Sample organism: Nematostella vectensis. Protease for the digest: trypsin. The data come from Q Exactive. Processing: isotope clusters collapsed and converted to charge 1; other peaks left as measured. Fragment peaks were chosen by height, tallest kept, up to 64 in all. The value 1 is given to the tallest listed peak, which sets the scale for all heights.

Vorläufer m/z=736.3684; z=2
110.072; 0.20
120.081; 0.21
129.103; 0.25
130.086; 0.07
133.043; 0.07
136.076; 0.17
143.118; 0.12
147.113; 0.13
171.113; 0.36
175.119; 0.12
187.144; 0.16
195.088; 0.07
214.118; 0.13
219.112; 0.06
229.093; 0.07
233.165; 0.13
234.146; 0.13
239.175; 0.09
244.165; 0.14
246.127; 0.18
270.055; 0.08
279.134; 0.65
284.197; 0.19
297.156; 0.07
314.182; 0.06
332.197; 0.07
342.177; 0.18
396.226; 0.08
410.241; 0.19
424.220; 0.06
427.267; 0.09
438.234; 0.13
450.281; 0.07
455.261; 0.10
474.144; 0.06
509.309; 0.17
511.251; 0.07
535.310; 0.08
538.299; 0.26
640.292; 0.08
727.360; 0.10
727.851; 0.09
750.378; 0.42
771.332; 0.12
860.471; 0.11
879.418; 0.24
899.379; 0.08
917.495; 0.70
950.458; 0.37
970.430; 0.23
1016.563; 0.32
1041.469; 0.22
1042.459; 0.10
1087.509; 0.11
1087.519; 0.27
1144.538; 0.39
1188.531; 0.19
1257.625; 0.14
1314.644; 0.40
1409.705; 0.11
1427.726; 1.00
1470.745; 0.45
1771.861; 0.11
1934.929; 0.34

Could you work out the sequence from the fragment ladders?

The 2+ precursor ion, m/z 736.3684, has neutral mass 1470.722 Da.

y series, read from the C-terminus, starting from water plus a proton (19.018):
y1 147.113: +128.095 = K
y2 234.146: +87.033 = S
y4 511.251: +277.105 = a gap consistent with N + Y
y5 640.292: +129.041 = E
y6 771.332: +131.040 = M
y7 899.379: +128.047 = Q
y8 970.430: +71.051 = A
y9 1041.469: +71.039 = A
y10 1188.531: +147.062 = F
MH+ - last y ion: 283.20 = a gap of unknown composition

The b series goes from the N-terminus, and its starting value is a proton (1.007):
b2 171.113: +170.106 = a gap consistent with A + V, or G + L/I
b3 284.197: +113.084 = L/I

Reading, N- to C-terminus: <gap 170.106>LFAAQME<gap 277.105>SK (unresolved stretches are given as masses). Mass does not tell L from I, so L stands for either.

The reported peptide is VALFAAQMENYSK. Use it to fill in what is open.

170.106 Da is VA, whose residues add up to 170.106.
277.105 Da is NY, whose residues add up to 277.106.
The peptide's calculated mass is 1470.718 Da.

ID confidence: 99%
Peak assignments:
120.08 → imm(F)
129.10 → y1-H2O
130.09 → y1-NH3
136.08 → imm(Y)
143.12 → a2
147.11 → y1
171.11 → b2
234.15 → y2
284.20 → b3
332.20 → int(ALF)
511.25 → y4
640.29 → y5
727.36 → prec-H2O++
727.85 → prec-NH3++
771.33 → y6
899.38 → y7
970.43 → y8
1041.47 → y9
1188.53 → y10